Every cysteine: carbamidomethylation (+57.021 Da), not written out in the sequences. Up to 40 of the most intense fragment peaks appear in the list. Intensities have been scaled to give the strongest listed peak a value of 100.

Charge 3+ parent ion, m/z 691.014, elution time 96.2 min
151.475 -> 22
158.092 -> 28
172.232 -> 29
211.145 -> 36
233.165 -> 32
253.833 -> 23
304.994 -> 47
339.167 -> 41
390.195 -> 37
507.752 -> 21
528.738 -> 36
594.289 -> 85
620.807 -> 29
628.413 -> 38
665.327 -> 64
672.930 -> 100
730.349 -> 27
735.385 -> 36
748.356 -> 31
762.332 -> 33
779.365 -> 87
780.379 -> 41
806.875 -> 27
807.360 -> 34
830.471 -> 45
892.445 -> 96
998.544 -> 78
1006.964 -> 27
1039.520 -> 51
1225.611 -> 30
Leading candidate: QNLASSFVNAFLNAGFGADK
Estimated probability: 90%
Modified residues: none; Chemical formula: C93H139N25O29; Calculated mass: 2070.0171 Da; Explained intensity: 42%; Cleavages seen: 7 of 19; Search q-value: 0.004
Fragment annotation:
390.195,y4
594.289,y6
665.327,y7
779.365,y8
892.445,y9
1039.520,y10
748.356,b7
762.332,y8-NH3
339.167,b3-NH3
730.349,b7-H2O

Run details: The proteins were cleaved with trypsin. The instrument was Q Exactive HF-X, and the fragmentation method was HCD.